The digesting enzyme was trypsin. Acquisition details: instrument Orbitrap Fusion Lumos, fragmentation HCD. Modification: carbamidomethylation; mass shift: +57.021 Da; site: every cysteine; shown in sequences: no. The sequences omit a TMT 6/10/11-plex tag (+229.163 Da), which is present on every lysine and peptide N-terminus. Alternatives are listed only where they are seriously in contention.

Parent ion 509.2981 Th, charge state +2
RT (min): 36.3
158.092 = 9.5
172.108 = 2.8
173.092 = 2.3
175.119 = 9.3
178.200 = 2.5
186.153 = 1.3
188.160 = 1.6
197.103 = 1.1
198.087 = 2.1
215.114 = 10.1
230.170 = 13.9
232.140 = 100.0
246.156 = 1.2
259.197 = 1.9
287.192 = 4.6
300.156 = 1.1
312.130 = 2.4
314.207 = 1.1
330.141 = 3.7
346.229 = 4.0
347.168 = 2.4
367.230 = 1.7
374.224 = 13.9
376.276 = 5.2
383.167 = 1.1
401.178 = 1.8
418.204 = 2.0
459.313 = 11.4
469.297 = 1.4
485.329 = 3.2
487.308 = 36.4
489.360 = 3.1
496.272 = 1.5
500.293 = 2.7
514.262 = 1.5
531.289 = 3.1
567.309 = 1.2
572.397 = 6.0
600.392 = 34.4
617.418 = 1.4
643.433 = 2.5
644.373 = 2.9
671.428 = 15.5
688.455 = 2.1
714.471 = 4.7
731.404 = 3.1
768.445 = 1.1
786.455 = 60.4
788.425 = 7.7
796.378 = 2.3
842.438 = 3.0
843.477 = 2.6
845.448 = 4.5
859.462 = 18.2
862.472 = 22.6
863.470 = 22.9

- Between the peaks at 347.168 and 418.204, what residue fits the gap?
  Peak-to-peak difference 71.036; matches alanine (A), residue mass 71.037.

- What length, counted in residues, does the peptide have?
  8 residues in total.

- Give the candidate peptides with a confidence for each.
  GSLLADGR (almost certain)

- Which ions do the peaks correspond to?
  y(1) at 175.119; y(2) at 232.140; y(3) at 347.168; y(4) at 418.204; y(5) at 531.289; y(6) at 644.373; y(7) at 731.404; b(1) at 287.192; b(2) at 374.224; b(3) at 487.308; b(4) at 600.392; b(5) at 671.428; b(6) at 786.455; b(7) at 843.477; y(1)-NH3 at 158.092; y(2)-NH3 at 215.114; y(3)-NH3 at 330.141; y(4)-NH3 at 401.178; y(5)-NH3 at 514.262; b(3)-H2O at 469.297; b(6)-H2O at 768.445; a(1) at 259.197; a(2) at 346.229; a(3) at 459.313; a(4) at 572.397; a(5) at 643.433; precursor-H2O++ at 500.293; int(LAD) at 300.156; int(SLL) at 314.207; tag ion at 230.170